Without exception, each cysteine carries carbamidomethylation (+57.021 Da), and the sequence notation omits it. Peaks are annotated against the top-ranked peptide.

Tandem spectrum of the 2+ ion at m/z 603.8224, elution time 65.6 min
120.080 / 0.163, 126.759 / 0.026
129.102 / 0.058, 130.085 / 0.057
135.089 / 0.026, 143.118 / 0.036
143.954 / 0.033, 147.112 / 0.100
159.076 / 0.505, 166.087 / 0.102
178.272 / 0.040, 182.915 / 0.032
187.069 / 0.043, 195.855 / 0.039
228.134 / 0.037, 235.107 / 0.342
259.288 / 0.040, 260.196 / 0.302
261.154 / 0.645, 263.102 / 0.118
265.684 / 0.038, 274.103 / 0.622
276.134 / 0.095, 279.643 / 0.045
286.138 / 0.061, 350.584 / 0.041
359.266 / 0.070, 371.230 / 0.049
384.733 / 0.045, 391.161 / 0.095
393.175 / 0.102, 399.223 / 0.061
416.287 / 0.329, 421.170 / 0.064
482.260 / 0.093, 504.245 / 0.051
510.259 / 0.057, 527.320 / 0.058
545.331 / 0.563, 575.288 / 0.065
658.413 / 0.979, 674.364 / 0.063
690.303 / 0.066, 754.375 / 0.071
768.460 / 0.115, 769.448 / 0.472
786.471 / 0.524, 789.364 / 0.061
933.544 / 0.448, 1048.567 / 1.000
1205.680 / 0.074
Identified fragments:
* 147.112 = y1 +K
* 260.196 = y2 +L
* 359.266 = y3 +V
* 416.287 = y4 +G
* 545.331 = y5 +E
* 658.413 = y6 +I
* 786.471 = y7 +Q
* 933.544 = y8 +F
* 1048.567 = y9 +D
* 159.076 = b2 +SA
* 274.103 = b3 +D
* 421.170 = b4 +F
* 129.102 = y1-H2O
* 130.085 = y1-NH3
* 527.320 = y5-H2O
* 768.460 = y7-H2O
* 769.448 = y7-NH3
* 384.733 = y7-H2O^2+
* 393.175 = a4
* 187.069 = int AD
* 235.107 = int DF-CO
* 263.102 = int DF
* 276.134 = int FQ
* 286.138 = int EGV
* 391.161 = int DFQ
* 399.223 = int IEGV
* 504.245 = int DFQI
* 120.080 = F immonium
Hits:
1) SADFQIEGVLK, probability 0.99
PTMs: none; Chemical formula: C54H87N13O18; Calculated monoisotopic mass: 1205.6292 Da; Precursor mass error: +0.9 ppm; Intensity explained: 81%; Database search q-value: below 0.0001; Precursor neutral mass: 1205.630 Da; Residues whose order the peaks leave open: S1-A2

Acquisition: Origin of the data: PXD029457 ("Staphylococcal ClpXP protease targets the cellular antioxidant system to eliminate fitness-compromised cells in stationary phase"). Taxon: Staphylococcus aureus. The proteins underwent trypsin digestion. Tandem mass spectra were obtained on Orbitrap Fusion Lumos.